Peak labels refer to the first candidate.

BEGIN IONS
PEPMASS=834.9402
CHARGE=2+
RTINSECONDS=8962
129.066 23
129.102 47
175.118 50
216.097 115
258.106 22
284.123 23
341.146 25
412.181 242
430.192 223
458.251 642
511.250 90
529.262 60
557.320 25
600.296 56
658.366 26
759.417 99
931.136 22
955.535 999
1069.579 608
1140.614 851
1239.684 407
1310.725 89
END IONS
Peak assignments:
175.118	y1
458.251	y3
557.320	y4
658.366	y5
759.417	y6
955.535	y8
1069.579	y9
1140.614	y10
1239.684	y11
1310.725	y12
129.066	b2
258.106	b3
430.192	b5
529.262	b6
600.296	b7
341.146	b4-H2O
412.181	b5-H2O
511.250	b6-H2O
Top candidate: GAETAVANPVTTVPWR
Confidence: 99%
Modifications: none | Calculated monoisotopic mass: 1667.8631 Da | Precursor mass error: +1.6 ppm | Intensity explained: 96% | Source protein: Tetratricopeptide repeat protein (PP_1363, Q88N53) | Observed mass: 1667.866 Da | Order taken from the database: G1-A2, P9-V10, P14-W15

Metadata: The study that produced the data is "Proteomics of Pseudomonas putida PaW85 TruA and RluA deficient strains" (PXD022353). The sample comes from Pseudomonas putida KT2440. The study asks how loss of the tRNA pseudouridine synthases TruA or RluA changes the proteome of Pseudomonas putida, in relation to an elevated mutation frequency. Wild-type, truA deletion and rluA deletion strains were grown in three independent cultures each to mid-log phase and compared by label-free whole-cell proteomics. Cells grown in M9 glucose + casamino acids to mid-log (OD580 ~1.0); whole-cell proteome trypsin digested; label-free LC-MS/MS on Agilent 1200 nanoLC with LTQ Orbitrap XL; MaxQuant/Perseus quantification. Experimental condition: strain: PaW85 (KT2440 isogenic); material: whole cells; genotype: rluA deletion; medium: M9 glucose + casamino acids; time: mid-log phase. The protease used was trypsin. Instrument of acquisition: LTQ Orbitrap XL.